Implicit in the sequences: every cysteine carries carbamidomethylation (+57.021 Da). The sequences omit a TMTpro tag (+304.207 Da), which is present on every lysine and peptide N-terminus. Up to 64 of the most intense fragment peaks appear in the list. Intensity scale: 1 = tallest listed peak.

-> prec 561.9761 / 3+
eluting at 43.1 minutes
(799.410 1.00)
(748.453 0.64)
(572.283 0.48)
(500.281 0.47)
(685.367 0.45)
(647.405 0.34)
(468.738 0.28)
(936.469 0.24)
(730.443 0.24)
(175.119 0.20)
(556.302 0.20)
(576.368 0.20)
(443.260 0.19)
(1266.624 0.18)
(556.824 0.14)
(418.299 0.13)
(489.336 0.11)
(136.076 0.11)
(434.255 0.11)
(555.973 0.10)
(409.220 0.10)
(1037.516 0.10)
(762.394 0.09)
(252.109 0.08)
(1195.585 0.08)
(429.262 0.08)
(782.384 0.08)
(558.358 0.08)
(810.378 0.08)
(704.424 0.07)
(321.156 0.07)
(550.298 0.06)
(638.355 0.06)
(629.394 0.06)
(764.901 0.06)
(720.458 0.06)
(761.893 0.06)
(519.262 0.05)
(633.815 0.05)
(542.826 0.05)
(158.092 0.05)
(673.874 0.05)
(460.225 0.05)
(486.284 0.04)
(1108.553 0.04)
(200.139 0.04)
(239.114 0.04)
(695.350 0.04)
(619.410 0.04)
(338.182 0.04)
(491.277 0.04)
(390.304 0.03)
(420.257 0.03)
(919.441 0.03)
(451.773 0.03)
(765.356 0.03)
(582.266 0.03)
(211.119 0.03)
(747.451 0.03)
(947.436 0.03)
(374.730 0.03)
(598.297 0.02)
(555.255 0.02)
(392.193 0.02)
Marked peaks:
175.119 → y1
338.182 → y2
409.220 → y3
572.283 → y4
685.367 → y5
799.410 → y6
936.469 → y7
468.738 → y7++
1037.516 → y8
519.262 → y8++
1108.553 → y9
1195.585 → y10
598.297 → y10++
1266.624 → y11
633.815 → y11++
418.299 → b1
489.336 → b2
576.368 → b3
647.405 → b4
748.453 → b5
443.260 → b6++
500.281 → b7++
556.824 → b8++
638.355 → b9++
673.874 → b10++
158.092 → y1-NH3
321.156 → y2-NH3
392.193 → y3-NH3
555.255 → y4-NH3
782.384 → y6-NH3
919.441 → y7-NH3
460.225 → y7-NH3++
558.358 → b3-H2O
629.394 → b4-H2O
730.443 → b5-H2O
434.255 → b6-H2O++
491.277 → b7-H2O++
390.304 → a1
619.410 → a4
720.458 → a5
555.973 → prec-H2O+++
556.302 → prec-NH3+++
211.119 → TH-CO internal
239.114 → TH internal
252.109 → HN internal
136.076 → imm Y
First choice: IASATHNIYAYR
Est. probability: 99%
Chemical formula: C70[13C]7H119N19[15N]2O21; Calculated mass: 1682.9065 Da; Precursor error: -0.0 ppm; Share of listed intensity explained: 89%; Bonds covered: 11 of 11; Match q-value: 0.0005; Source protein: Protein IMPACT (Impact, O55091); Taxon: Mus musculus; Neutral mass: 1682.906 Da

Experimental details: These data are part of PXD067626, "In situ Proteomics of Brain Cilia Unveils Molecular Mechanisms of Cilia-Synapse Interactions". Taxon: Mus musculus. Experimental condition: extract: streptavidin-enriched biotinylated proteins; fraction: fraction 8. The enzyme used for digestion was trypsin. Fragment ions were generated by HCD.